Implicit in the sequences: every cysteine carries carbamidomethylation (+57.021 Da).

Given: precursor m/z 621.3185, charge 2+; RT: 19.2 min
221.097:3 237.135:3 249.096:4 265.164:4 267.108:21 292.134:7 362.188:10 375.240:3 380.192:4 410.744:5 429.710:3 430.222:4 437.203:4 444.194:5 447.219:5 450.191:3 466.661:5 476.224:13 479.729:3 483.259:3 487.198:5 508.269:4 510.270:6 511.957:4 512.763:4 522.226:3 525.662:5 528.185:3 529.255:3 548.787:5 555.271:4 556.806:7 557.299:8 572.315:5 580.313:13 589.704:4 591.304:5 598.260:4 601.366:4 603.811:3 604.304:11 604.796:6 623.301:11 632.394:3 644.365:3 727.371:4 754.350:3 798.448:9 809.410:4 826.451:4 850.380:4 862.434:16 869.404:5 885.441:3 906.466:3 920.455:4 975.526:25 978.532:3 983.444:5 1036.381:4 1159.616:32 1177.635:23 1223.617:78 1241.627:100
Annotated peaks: 601.366: y5 | 862.434: y7 | 975.526: y8 | 267.108: b2 | 380.192: b3 | 754.350: b6 | 798.448: y7-CH4SO | 249.096: b2-H2O | 476.224: b4-H2O | 850.380: b7-H2O | 1241.627: precursor
Sequences that fit: {"EHLNM(+15.99)LNNLK": "secure, 99%"}
PTMs: oxidation on M5 | Molecular formula: C52H88N16O17S | Calculated monoisotopic mass: 1240.6234 Da | Cleavages seen: 4 of 9 | Protein match: Sec translocon accessory complex subunit YajC (CCNA_02071, A0A0H3CB17) | Protein positions: 37-46 | Observed mass: 1240.622 Da

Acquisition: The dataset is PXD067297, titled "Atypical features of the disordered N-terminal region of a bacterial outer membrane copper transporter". The sample was obtained from Caulobacter vibrioides NA1000. Periplasmic/OM extraction with Zwittergent, FASP digestion with trypsin or trypsin/Glu-C, nanoElute C18 column, timsTOF Pro PASEF, Mascot search. Recorded for this sample: strain: NA1000; medium: PYE. Proteins were proteolysed with trypsin. Run on timsTOF Pro.